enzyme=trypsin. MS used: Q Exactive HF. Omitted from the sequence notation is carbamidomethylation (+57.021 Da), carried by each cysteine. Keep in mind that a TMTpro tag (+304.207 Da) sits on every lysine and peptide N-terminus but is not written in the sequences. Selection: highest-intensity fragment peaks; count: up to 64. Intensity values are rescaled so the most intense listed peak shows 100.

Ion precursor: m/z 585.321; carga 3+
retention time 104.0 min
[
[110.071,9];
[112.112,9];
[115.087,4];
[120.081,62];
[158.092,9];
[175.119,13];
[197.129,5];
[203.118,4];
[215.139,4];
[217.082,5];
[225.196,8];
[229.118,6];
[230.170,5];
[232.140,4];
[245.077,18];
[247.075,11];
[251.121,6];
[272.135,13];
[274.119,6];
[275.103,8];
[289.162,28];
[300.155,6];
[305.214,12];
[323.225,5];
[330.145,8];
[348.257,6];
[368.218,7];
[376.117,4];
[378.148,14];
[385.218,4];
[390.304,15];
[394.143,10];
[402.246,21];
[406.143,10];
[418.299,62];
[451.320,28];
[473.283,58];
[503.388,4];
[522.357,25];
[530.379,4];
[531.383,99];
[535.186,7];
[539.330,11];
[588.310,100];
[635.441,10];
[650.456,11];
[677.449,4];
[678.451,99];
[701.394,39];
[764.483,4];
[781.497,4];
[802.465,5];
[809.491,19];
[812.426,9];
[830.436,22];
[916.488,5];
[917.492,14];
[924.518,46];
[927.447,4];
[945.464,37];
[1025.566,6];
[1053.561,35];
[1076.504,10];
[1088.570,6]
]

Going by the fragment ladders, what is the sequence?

The 3+ precursor ion, m/z 585.321, has neutral mass 1752.941 Da.

y series (read from the C-terminus; start 19.018, water plus a proton):
y1 175.119: +156.101 = R
y2 232.140: +57.021 = G
y3 289.162: +57.022 = G
y4 402.246: +113.084 = L/I
y5 473.283: +71.037 = A
y6 588.310: +115.027 = D
y7 701.394: +113.084 = L/I
y8 830.436: +129.042 = E
y9 945.464: +115.028 = D
y10 1076.504: +131.040 = M
The whole peptide (MH+) lies 677.44 above the last y ion, matching a gap (residues unknown)

From a start of one proton (1.007), the b ions read from the N-terminal end:
b1 418.299: +417.292 = L/I with the terminal +304.21
b2 531.383: +113.084 = L/I
b3 678.451: +147.068 = F
b4 809.491: +131.040 = M
b5 924.518: +115.027 = D
b6 1053.561: +129.043 = E

Calculated mass 1752.940 Da; matched peptide IIFMDEIDAIGGR. Telling L from I takes more than these masses.

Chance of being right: 99%
Fragment annotation: 175.119 y1, 232.140 y2, 289.162 y3, 402.246 y4, 473.283 y5, 588.310 y6, 701.394 y7, 830.436 y8, 945.464 y9, 1076.504 y10, 418.299 b1, 531.383 b2, 678.451 b3, 809.491 b4, 924.518 b5, 1053.561 b6, 158.092 y1-NH3, 272.135 y3-NH3, 385.218 y4-NH3, 812.426 y8-H2O, 927.447 y9-H2O, 390.304 a1, 503.388 a2, 650.456 a3, 781.497 a4, 1025.566 a6, 217.082 int. DE-CO, 229.118 int. ID, 245.077 int. DE, 247.075 int. MD, 300.155 int. IDA, 376.117 int. MDE, 394.143 int. FMD, 120.081 imm(F), 305.214 intact tag